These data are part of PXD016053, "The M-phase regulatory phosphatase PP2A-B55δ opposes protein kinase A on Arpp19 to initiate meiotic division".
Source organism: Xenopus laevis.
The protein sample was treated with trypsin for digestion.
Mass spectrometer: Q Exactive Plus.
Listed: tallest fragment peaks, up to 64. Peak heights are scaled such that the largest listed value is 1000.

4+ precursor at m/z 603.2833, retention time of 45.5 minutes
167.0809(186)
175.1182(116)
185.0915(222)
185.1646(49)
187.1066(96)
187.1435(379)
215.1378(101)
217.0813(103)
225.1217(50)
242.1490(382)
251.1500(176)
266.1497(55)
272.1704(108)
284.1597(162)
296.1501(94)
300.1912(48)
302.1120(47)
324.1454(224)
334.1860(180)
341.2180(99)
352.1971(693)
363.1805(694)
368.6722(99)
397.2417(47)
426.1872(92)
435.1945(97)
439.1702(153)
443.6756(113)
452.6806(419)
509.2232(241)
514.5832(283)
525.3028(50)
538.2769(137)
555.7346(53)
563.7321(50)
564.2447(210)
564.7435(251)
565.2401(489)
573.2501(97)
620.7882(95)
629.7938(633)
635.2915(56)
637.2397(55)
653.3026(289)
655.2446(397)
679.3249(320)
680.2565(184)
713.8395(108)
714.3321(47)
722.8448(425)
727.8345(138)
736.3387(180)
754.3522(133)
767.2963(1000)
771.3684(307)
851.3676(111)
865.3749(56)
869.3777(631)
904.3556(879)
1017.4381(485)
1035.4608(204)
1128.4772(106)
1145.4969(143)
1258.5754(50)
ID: TLHWDTDPSVLQLHSDSDMGR
Probability correct: 0.99
Lower-ranked matches: n/a
Modified residues: none | Chemical formula: C102H156N30O36S | Calculated monoisotopic mass: 2409.1019 Da | Share of listed intensity explained: 92% | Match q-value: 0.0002 | Precursor neutral mass: 2409.104 Da | Residues whose order the peaks leave open: T1-L2, S15-D16, S17-D18, M19-G20
Assigned peaks:
mz,ion
167.0809,internal PS-18
175.1182,y1
185.0915,internal PS
187.1066,internal SV
187.1435,a2
215.1378,b2
217.0813,internal DT
242.1490,internal LQ
251.1500,internal LH
266.1497,internal PSV-18
284.1597,internal PSV
296.1501,internal HW-28
300.1912,internal SVL
302.1120,internal WD
324.1454,internal HW
334.1860,b3-18
341.2180,internal VLQ
352.1971,b3
363.1805,y3
368.6722,b6-18^2
397.2417,internal PSVL
426.1872,b7-18^2
435.1945,b7^2
439.1702,internal HWD
443.6756,y8-18^2
452.6806,y8^2
509.2232,y9^2
514.5832,y14^3
525.3028,internal PSVLQ
538.2769,b4
564.2447,y10-18^2
564.7435,y10-17^2
565.2401,y5
573.2501,y10^2
620.7882,y11-18^2
629.7938,y11^2
635.2915,b5-18
653.3026,b5
679.3249,y12^2
713.8395,y13-18^2
714.3321,y13-17^2
722.8448,y13^2
736.3387,b6-18
754.3522,b6
767.2963,y7
771.3684,y14^2
851.3676,b7-18
869.3777,b7
904.3556,y8
1017.4381,y9
1035.4608,b9-18
1128.4772,y10-17
1145.4969,y10
1258.5754,y11